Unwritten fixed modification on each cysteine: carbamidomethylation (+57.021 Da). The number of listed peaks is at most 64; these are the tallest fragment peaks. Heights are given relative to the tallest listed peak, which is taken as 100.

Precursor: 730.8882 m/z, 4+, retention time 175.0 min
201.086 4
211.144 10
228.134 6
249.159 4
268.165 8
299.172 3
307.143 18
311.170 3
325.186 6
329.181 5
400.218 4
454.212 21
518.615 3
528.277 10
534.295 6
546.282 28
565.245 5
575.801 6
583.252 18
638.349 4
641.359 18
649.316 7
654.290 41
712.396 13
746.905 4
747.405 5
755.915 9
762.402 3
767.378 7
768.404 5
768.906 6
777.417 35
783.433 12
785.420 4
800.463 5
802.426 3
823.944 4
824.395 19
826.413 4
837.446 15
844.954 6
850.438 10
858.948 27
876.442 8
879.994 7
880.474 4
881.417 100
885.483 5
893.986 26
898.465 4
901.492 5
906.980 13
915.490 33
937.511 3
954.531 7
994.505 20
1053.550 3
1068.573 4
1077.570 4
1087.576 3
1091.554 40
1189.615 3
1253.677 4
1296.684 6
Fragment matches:
m/z 307.14: y2 +CK
m/z 454.21: y3 +F
m/z 583.25: y4 +E
m/z 654.29: y5 +A
m/z 767.38: y6 +L
m/z 824.40: y7 +G
m/z 881.42: y8 +G
m/z 994.51: y9 +I
m/z 1091.55: y10 +P
m/z 546.28: y10^2+
m/z 329.18: b3 +KAE
m/z 400.22: b4 +A
m/z 528.28: b5 +Q
m/z 641.36: b6 +I
m/z 712.40: b7 +A
m/z 783.43: b8 +A
m/z 954.53: b9 +K(carb)
m/z 1068.57: b10 +N
m/z 1296.68: b12 +LD
m/z 777.42: b14^2+ +KE
m/z 518.62: b14^3+
m/z 858.95: b15^2+ +Y
m/z 915.49: b16^2+ +L
m/z 1077.57: b20^2+
m/z 565.25: y4-H2O
m/z 311.17: b3-H2O
m/z 937.51: b9-NH3
m/z 768.40: b14-H2O^2+
m/z 768.91: b14-NH3^2+
m/z 850.44: b15-NH3^2+
m/z 906.98: b16-NH3^2+
m/z 201.09: AE internal
m/z 211.14: LP internal
m/z 228.13: NL internal
m/z 268.17: PIG internal
m/z 299.17: GGLA internal
m/z 325.19: PIGG internal
m/z 534.30: KEYL internal
Peptide matches:
1. KAEAQIAAK(carb)NLDKEYLPIGGLAEFCK [98%]
Modified residues: carbamylation on K9; Theoretical neutral mass: 2919.5164 Da; Share of listed intensity explained: 79%; Taxon: Homo sapiens; Precursor neutral mass: 2919.524 Da; Order not fixed by the main ion series: K1-E3, L11-D12, K13-E14, C25-K26

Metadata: The sample under study is from Homo sapiens. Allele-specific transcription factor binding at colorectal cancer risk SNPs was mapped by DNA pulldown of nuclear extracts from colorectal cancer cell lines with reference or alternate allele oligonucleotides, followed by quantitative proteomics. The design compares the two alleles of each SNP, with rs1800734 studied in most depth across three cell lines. Sample details: strain: LoVo. The peptides come from proteins digested with trypsin. Fragmentation was carried out by HCD.